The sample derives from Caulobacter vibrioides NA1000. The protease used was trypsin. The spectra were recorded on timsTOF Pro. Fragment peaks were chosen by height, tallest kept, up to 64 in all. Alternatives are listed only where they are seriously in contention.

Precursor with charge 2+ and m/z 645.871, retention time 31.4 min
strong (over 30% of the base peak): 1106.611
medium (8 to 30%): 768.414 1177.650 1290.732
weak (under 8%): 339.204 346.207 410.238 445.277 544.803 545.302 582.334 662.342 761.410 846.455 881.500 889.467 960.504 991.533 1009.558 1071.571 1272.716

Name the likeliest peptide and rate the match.
IAPQLWHVGAAK
Match confidence: 99%
Lower-ranked matches: none

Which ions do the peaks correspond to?
ion	m/z
y4	346.21
y5	445.28
y6	582.33
y7	768.41
y8	881.50
y9	1009.56
y10	1106.61
y11	1177.65
b4	410.24
b7	846.46
y10-NH3++	545.30
precursor	1290.73
int PQL	339.20
int PQLWH	662.34
int PQLWHV	761.41

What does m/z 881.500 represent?
Peak at m/z 881.500, assigned y8: the last 8 residues (LWHVGAAK), charge 1+.

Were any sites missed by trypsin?
No.

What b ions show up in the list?
b4 and b7.